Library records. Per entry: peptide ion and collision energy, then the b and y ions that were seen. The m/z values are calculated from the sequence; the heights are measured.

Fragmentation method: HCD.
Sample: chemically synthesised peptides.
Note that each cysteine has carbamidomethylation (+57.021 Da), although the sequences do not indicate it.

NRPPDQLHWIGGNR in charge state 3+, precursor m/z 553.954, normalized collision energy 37
175.119	150	y1
271.151	236	b2
289.162	16	y2
290.646	16	b5^2+
346.183	18	y3
354.675	48	b6^2+
368.204	12	b3
403.205	532	y4
411.217	21	b7^2+
420.217	116	y7^2+
479.746	158	b8^2+
516.289	781	y5
572.786	24	b9^2+
580.284	544	b5
598.302	13	y10^2+
646.828	41	y11^2+
686.349	42	b12^2+
695.355	90	y12^2+
702.368	999	y6
708.342	575	b6
821.426	623	b7
839.427	292	y7
952.511	21	y8
958.485	180	b8
1292.649	14	y11

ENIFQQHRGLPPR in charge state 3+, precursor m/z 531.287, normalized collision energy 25
175.119	29	y1
185.116	6	y3^2+
244.093	410	b2
348.219	62	y6^2+
357.177	65	b3
369.224	58	y3
416.749	137	y7^2+
480.778	176	y8^2+
504.245	20	b4
527.265	15	b8^2+
539.330	35	y5
544.807	432	y9^2+
612.318	22	b10^2+
618.341	999	y10^2+
632.304	8	b5
660.844	9	b11^2+
674.883	429	y11^2+
731.905	44	y12^2+
897.421	8	b7

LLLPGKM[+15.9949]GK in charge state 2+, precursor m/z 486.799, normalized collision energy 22
147.113	14	y1
204.134	5	y2
227.175	760	b2
317.173	139	y6^2+
340.259	260	b3
351.170	8	y3
373.715	519	y7^2+
430.257	60	y8^2+
437.312	5	b4
536.286	25	y5
633.339	999	y6
746.423	192	y7
769.464	3	b7
859.507	10	y8

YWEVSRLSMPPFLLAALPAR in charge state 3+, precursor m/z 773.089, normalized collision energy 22
175.119	51	y1
343.209	159	y3
350.150	121	b2
456.293	159	y4
527.330	341	y5
583.358	999	y11^2+
598.367	551	y6
711.451	274	y7
747.366	175	b12^2+
803.908	303	b13^2+
860.450	229	b14^2+
895.969	172	b15^2+
931.487	98	b16^2+
984.559	161	y18^2+
1021.510	102	b8
1068.656	139	y10
1152.551	443	b9
1165.709	124	y11

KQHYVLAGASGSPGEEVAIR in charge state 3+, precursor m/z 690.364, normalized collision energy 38
175.119	510	y1
257.161	36	b2
288.203	40	y2
328.679	46	b5^2+
359.240	190	y3
394.220	48	b3
420.740	39	b7^2+
435.738	403	y8^2+
449.251	66	b8^2+
458.309	185	y4
484.769	53	b9^2+
587.351	216	y5
656.352	133	b5
716.394	175	y6
773.415	586	y7
870.468	999	y8
897.494	101	b8
957.500	60	y9
968.531	50	b9
1014.521	225	y10
1101.553	144	y11
1229.612	46	y13

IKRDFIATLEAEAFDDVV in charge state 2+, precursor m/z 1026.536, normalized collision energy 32
529.821	219	b9^2+
594.343	413	b10^2+
629.861	491	b11^2+
694.383	999	b12^2+
729.901	811	b13^2+
773.467	462	b6
803.435	194	b14^2+
844.504	582	b7
860.949	368	b15^2+
918.462	928	b16^2+
945.552	270	b8
1058.636	617	b9
1187.678	858	b10
1258.715	539	b11
1387.758	589	b12
1458.795	416	b13

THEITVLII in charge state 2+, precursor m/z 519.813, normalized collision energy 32
132.102	561	y1
239.114	203	b2
245.186	330	y2
368.156	233	b3
481.241	195	b4
582.288	208	b5
681.357	999	b6
794.441	747	b7
907.525	88	b8

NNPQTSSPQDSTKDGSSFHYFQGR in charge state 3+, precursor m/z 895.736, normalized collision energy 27
229.093	358	b2
326.146	90	b3
507.267	95	y4
593.275	154	y10^2+
670.331	113	y5
807.390	87	y6
808.876	201	y14^2+
954.458	99	y7
978.945	903	y17^2+
1022.461	257	y18^2+
1065.977	531	y19^2+
1116.501	993	y20^2+
1180.531	104	y21^2+
1185.544	129	y10
1229.057	999	y22^2+
1300.571	99	y11

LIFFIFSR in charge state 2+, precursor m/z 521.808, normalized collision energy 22
227.175	403	b2
262.151	23	y2
374.244	86	b3
408.724	180	y6^2+
409.219	182	y3
465.266	84	y7^2+
521.312	165	b4
669.372	219	y5
816.440	999	y6

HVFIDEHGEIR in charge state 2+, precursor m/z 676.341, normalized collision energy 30
175.119	75	y1
237.135	473	b2
288.203	110	y2
384.203	43	b3
474.267	25	y4
497.287	33	b4
558.278	69	y9^2+
607.812	64	y10^2+
611.326	107	y5
612.314	40	b5
740.369	142	y6
855.396	130	y7
968.480	163	y8
1064.480	33	b9
1115.548	999	y9
1214.616	140	y10

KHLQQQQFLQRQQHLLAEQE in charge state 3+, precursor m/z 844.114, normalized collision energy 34
148.060	530	y1
266.161	730	b2
276.119	669	y2
379.245	403	b3
382.214	64	b6^2+
405.162	97	y3
446.243	133	b7^2+
476.199	93	y4
507.304	70	b4
519.778	114	b8^2+
576.320	40	b9^2+
589.283	105	y5
626.326	41	y10^2+
635.362	101	b5
640.349	42	b10^2+
702.367	46	y6
718.399	218	b11^2+
763.421	132	b6
782.429	938	b12^2+
820.431	49	y13^2+
846.458	999	b13^2+
884.460	65	y14^2+
891.480	86	b7
914.987	895	b14^2+
971.530	402	b15^2+
1028.072	247	b16^2+
1038.548	54	b8
1063.590	180	b17^2+
1076.548	42	y17^2+
1128.111	156	b18^2+
1133.090	83	y18^2+
1151.632	43	b9

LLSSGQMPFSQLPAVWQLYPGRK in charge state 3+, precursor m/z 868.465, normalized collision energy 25
227.175	438	b2
314.207	143	b3
457.288	281	y4
524.290	66	y8^2+
586.320	102	b6
620.352	122	y5
657.870	156	y11^2+
714.411	38	y12^2+
717.360	221	b7
733.436	76	y6
861.494	104	y7
895.491	91	y15^2+
944.017	999	y16^2+
961.481	45	b9
1009.538	296	y17^2+
1047.573	76	y8
1102.078	100	y19^2+
1145.594	73	y20^2+
1189.110	263	y21^2+
1289.656	47	b12
1314.732	207	y11